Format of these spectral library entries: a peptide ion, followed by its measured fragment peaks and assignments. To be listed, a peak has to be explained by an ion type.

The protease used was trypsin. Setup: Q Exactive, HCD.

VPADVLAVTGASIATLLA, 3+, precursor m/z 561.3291
173.129	77	int VT-CO
187.144	71	int TL-CO
197.129	71	b2
199.180	58	int LL-CO
201.123	95	int VT
203.139	555	y2
215.138	96	int TL
227.176	76	int LL
268.165	286	b3
284.123	173	int PAD
286.175	89	int IAT
355.197	237	a4
383.189	233	b4
399.264	67	y4-H2O
454.268	86	a5
482.261	174	b5
496.276	181	int PADVL
567.311	379	int PADVLA
595.347	265	b6
638.386	93	a7
666.381	999	b7
765.450	409	b8
848.486	104	b9-H2O
905.501	60	b10-H2O
923.516	92	b10
994.554	125	b11
1063.578	549	b12-H2O
1081.588	96	b12
Match confidence: very high

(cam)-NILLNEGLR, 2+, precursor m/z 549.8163
84.045	13	imm. E-H2O
86.097	440	imm. L/I
144.076	203	a1
172.071	134	b1
175.119	98	y1
199.180	15	int IL-CO
227.174	13	int IL
244.092	13	int NE
257.160	875	a2
268.128	67	b2-NH3
285.155	288	b2
288.202	39	y2
345.223	73	y3
381.212	31	b3-NH3
398.240	59	b3
474.265	41	y4
588.308	201	y5
701.392	361	y6
797.451	15	y7-NH3
814.476	999	y7
927.558	17	y8
Match confidence: high

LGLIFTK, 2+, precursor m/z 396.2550
84.081	41	imm. K-NH3
86.097	999	imm. L/I
120.081	177	imm. F
129.102	57	y1-H2O
130.086	21	y1-NH3
143.118	73	a2
147.113	40	y1
171.112	88	b2
199.180	27	int LI-CO
227.175	10	int LI
248.160	83	y2
284.197	65	b3
508.312	69	y4
621.393	44	y5
678.417	145	y6
Match confidence: very high